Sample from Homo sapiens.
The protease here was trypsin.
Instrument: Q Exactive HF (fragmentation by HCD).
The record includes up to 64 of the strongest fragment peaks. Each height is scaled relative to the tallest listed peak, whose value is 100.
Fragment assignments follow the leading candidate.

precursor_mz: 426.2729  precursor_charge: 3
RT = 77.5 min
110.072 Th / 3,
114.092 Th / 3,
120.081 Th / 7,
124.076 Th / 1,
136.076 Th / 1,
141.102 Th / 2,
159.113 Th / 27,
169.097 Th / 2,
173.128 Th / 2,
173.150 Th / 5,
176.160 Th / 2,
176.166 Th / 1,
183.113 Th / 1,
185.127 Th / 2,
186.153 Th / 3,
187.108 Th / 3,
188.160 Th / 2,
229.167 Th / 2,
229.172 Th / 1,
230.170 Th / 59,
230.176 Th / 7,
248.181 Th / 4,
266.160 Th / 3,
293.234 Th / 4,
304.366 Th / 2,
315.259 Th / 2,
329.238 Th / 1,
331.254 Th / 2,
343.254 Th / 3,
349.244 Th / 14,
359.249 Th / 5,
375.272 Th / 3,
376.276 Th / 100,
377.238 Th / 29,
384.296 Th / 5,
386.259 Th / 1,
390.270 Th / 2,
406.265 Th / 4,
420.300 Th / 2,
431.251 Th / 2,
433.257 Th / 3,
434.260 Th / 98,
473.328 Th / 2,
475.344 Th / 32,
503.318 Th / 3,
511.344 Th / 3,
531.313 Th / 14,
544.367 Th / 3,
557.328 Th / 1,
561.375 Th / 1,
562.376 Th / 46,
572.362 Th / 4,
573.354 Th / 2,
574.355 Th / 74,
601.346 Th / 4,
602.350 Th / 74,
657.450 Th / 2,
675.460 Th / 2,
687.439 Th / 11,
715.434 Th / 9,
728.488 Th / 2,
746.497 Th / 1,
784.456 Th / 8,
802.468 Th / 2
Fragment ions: {"376.276": "y1 +K[+229.1629]", "475.344": "y2 +V", "562.376": "y3 +S", "675.460": "y4 +L", "746.497": "y5 +A", "377.238": "b1 +[+229.1629]-F", "434.260": "b2 +G", "531.313": "b3 +P", "602.350": "b4 +A", "715.434": "b5 +L", "802.468": "b6 +S", "359.249": "y1-NH3", "544.367": "y3-H2O", "657.450": "y4-H2O", "728.488": "y5-H2O", "784.456": "b6-H2O", "349.244": "a1", "406.265": "a2", "503.318": "a3", "574.355": "a4", "687.439": "a5", "141.102": "internal PA-CO", "159.113": "internal SV-CO", "169.097": "internal PA", "185.127": "internal AL", "187.108": "internal SV", "120.081": "imm(F)", "230.170": "whole tag"}
Possible identities:
1) [+229.1629]-FGPALSVK[+229.1629] | high, 99%
Mods: a TMT 6/10/11-plex tag on the N-terminus and a TMT 6/10/11-plex tag on K8
Bonds covered: 7 of 7
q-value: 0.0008